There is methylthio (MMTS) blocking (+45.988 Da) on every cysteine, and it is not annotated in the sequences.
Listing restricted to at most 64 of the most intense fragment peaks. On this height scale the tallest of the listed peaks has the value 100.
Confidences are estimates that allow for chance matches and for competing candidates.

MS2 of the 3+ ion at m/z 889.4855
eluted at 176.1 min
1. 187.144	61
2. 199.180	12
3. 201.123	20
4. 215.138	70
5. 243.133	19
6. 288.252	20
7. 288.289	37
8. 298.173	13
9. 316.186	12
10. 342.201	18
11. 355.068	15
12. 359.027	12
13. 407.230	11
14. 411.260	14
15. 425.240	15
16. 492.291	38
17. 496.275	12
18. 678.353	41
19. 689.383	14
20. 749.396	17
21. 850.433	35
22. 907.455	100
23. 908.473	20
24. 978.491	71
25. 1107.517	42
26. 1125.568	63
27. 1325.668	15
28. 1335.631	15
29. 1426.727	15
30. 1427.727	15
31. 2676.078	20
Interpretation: EIVTAATSLGALITSIFAGTAADIFGR - 90%
Theoretical neutral mass: 2665.4327 Da | Error: +0.7 ppm | Matched intensity: 64% | Bond coverage: 11 of 26 | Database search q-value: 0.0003 | Source protein: Myo-inositol transporter 1 (ITR1, P30605) | Position in protein: 129-155 | Organism: Saccharomyces cerevisiae | Precursor neutral mass: 2665.435 Da | Order not shown by the fragments: E1-I2, T4-I13, S15-I16, A22-D23, I24-R27
Identified fragments: 492.291 = y4, 678.353 = y6, 749.396 = y7, 850.433 = y8, 907.455 = y9, 978.491 = y10, 1125.568 = y11, 1325.668 = y13, 1426.727 = y14, 243.133 = b2, 342.201 = b3, 425.240 = b4-H2O, 496.275 = b5-H2O, 215.138 = a2, 201.123 = VT internal, 1427.727 = y14 13C

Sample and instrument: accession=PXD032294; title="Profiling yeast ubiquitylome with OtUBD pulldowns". The sample analysed here came from Saccharomyces cerevisiae. Conditions of this sample: material: whole cell lysate, affinity pulldown eluate; medium: YPD; time: mid-exponential phase. Protease: trypsin. MS instrument: Q Exactive.